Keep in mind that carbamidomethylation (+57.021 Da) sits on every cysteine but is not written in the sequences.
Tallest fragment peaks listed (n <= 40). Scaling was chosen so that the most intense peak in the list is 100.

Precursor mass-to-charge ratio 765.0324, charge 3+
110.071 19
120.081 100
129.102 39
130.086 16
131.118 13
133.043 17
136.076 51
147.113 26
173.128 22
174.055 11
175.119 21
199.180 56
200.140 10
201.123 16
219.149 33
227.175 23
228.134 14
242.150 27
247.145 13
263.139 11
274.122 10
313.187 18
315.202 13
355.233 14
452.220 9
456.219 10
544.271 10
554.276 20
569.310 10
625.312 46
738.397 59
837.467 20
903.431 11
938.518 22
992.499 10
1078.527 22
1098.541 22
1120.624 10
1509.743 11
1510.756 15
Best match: VFM[+15.9949]DM[+15.9949]KPGGSLCTVLATMFR (confidence 0.90)
Molecular formula: C99H161N25O29S4; Calculated monoisotopic mass: 2292.0775 Da; Precursor error: -0.9 ppm; Order not fixed by the main ion series: V1-F2, M3-K6, P7-L11, T17-F19
Peak identities:
110.071 19 ?
120.081 100 F immonium
129.102 39 ?
130.086 16 ?
131.118 13 ?
133.043 17 C(cam) immonium
136.076 51 ?
147.113 26 ?
173.128 22 int. SL-CO
174.055 11 ?
175.119 21 y(1)
199.180 56 ?
200.140 10 ?
201.123 16 int. SL
219.149 33 a(2)
227.175 23 ?
228.134 14 ?
242.150 27 ?
247.145 13 b(2)
263.139 11 ?
274.122 10 int. LC
313.187 18 ?
315.202 13 ?
355.233 14 ?
452.220 9 ?
456.219 10 ?
544.271 10 ?
554.276 20 y(4)
569.310 10 ?
625.312 46 y(5)
738.397 59 y(6)
837.467 20 y(7)
903.431 11 ?
938.518 22 y(8)
992.499 10 ?
1078.527 22 ?
1098.541 22 y(9)
1120.624 10 ?
1509.743 11 y(14)
1510.756 15 y(14) isotope

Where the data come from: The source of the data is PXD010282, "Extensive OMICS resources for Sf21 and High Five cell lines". The study's record names Spodoptera frugiperda and Trichoplusia ni. The sample: strain: Sf21; material: cells; extract: tryptic peptides, high pH reversed-phase prefractionated; method: MaxQuant Andromeda peak list, HCD FTMS. Proteins were subjected to digestion with trypsin. Fragments with a clear isotope pattern were recalculated as singly charged ions.